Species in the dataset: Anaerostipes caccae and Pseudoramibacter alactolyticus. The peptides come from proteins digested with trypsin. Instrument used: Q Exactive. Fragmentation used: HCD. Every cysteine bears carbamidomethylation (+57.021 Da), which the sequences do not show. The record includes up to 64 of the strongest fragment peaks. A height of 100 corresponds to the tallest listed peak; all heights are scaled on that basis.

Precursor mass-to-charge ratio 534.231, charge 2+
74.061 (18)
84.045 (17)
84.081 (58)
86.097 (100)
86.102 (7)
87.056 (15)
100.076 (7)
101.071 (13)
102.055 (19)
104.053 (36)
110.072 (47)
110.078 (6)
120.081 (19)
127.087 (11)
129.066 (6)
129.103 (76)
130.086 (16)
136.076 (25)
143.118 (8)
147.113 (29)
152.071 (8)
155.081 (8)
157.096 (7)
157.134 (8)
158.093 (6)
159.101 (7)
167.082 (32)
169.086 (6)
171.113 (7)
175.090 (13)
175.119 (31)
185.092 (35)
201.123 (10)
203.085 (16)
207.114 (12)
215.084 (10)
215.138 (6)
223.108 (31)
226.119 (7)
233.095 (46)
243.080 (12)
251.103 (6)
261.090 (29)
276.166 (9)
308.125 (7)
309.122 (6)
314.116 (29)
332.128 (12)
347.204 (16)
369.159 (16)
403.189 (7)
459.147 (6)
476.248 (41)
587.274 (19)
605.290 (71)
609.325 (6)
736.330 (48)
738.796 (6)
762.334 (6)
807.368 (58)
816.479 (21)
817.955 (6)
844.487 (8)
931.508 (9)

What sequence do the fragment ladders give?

For precursor m/z 534.231 and charge 2+: neutral mass 1066.447 Da.

y series, read from the C-terminus, beginning at water plus a proton (19.018):
y1 175.119: +156.101 = R
y2 276.166: +101.047 = T
y3 347.204: +71.038 = A
y4 476.248: +129.044 = E
y5 605.290: +129.042 = E
y6 736.330: +131.040 = M
y7 807.368: +71.038 = A
The gap from the last y ion to the whole peptide (MH+) is 260.09, which corresponds to possibly E + M (order not shown)

b ions: N-terminus first, starting mass one proton (1.007):
b2 261.090: +260.083 = possibly E + M (order not shown)
b3 332.128: +71.038 = A

What the steps support is <gap 260.083>AMEEATR; they leave the rest open.

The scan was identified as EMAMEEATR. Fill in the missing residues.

EM accounts for the 260.083 gap (calc. 260.083).
Its calculated mass is 1066.442 Da, and the precursor gives 1066.447.

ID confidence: 0.99
Labelled peaks: 605.290 (y5); 807.368 (y7); 736.330 (y6); 233.095 (a2); 476.248 (y4); 104.053 (imm M); 175.119 (y1); 261.090 (b2); 314.116 (b3-18); 102.055 (a1); 587.274 (y5-18); 74.061 (imm T); 84.045 (imm E-18); 347.204 (y3); 243.080 (b2-18); 332.128 (b3); 276.166 (y2); 158.093 (y1-17)